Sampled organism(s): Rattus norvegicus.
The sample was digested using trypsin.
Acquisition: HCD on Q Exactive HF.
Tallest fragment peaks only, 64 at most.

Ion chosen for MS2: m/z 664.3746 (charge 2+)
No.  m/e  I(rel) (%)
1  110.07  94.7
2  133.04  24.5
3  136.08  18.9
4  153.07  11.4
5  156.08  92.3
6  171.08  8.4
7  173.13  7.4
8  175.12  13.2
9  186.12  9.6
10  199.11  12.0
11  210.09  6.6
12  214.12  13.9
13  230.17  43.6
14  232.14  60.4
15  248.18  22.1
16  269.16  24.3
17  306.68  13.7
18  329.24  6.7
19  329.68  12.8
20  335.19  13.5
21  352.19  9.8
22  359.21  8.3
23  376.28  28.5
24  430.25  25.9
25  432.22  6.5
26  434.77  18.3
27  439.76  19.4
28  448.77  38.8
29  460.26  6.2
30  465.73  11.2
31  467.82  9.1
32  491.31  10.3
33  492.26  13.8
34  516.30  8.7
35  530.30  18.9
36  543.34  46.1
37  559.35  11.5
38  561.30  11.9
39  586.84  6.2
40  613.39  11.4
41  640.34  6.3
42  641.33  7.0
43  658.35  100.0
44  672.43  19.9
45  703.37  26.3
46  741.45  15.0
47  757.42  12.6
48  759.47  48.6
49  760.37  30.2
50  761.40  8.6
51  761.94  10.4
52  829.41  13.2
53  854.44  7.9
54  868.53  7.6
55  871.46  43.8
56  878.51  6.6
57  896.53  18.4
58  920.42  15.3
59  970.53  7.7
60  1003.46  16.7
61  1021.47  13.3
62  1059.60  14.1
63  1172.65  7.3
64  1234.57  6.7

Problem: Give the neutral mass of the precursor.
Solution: With 1.00728 as the proton mass, (m/z − 1.00728) × 2 = 1326.735 Da.

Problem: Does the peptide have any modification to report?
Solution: Yep: a TMT 6/10/11-plex tag on the N-terminus.

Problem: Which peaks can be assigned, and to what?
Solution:
- imm(H), 110.07
- imm(Y), 136.08
- y1, 156.08
- intact tag, 230.17
- y2, 269.16
- b1, 329.24
- y3, 432.22
- b6-18(2+), 439.76
- b6(2+), 448.77
- b7(2+), 530.30
- b3, 559.35
- b8(2+), 586.84
- b4, 672.43
- b5-18, 741.45
- b5, 759.47
- a6, 868.53
- b6-18, 878.51
- b6, 896.53
- b7, 1059.60

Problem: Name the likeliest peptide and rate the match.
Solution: [+229.1629]-VVMLSHYIH [high]

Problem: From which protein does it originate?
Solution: Prolactin (Prl, P01237), residues 49 to 57; the same sequence is also encoded elsewhere (other genes: 1).